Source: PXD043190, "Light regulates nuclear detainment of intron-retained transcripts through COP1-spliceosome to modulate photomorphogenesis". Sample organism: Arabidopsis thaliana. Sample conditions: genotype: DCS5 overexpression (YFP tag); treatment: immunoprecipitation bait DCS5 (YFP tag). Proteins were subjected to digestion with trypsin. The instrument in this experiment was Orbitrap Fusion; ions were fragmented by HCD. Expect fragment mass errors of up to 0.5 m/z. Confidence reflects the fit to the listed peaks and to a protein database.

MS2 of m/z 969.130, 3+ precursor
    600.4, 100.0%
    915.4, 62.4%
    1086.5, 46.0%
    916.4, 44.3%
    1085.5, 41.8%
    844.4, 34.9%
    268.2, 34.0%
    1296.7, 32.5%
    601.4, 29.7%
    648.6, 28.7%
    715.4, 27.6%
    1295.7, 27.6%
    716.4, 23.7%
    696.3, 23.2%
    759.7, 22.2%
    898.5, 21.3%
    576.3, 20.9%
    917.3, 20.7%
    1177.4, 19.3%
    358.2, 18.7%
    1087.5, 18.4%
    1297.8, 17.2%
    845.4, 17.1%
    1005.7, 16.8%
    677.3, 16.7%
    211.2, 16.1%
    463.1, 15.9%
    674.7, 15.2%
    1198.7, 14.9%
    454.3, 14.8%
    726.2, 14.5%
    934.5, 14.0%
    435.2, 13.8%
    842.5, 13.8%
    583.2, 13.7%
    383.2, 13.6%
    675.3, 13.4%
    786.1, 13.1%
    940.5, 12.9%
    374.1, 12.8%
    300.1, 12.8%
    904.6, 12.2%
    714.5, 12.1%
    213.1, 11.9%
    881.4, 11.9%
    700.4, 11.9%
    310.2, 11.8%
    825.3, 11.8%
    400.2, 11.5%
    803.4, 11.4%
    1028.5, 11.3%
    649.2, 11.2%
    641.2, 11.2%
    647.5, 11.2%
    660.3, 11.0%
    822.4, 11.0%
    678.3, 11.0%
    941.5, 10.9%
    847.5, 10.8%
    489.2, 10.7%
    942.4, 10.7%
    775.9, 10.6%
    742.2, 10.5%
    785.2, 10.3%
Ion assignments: 374.1 is y3; 600.4 is y5; 715.4 is y6; 358.2 is y6++; 844.4 is y7; 915.4 is y8; 1028.5 is y9; 1085.5 is y10; 1198.7 is y11; 1295.7 is y12; 1086.5 is y21++; 300.1 is b3; 463.1 is b4; 576.3 is b5; 677.3 is b6; 934.5 is b9; 1177.4 is b12; 674.7 is b14++; 803.4 is b8-H2O; 601.4 is y5 isotope; 845.4 is y7 isotope; 916.4 is y8 isotope
Hits:
* SPDYLTGSLAGDNGFDPLGLAEDPENLK	very strong, 99%
Chemical formula: C127H193N31O47; Monoisotopic mass: 2904.3665 Da; Intensity explained: 49%; Bond coverage: 17 of 27; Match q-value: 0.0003; Protein match: Chlorophyll a-b binding protein 4, chloroplastic (LHCA4, P27521); Taxon: Arabidopsis thaliana; Specificity: one end was not made by the enzyme; Residues the ladder does not order: S1-D3, S8-L9, A10-D12, N13-G14, F15-D16, P24-E25, N26-K28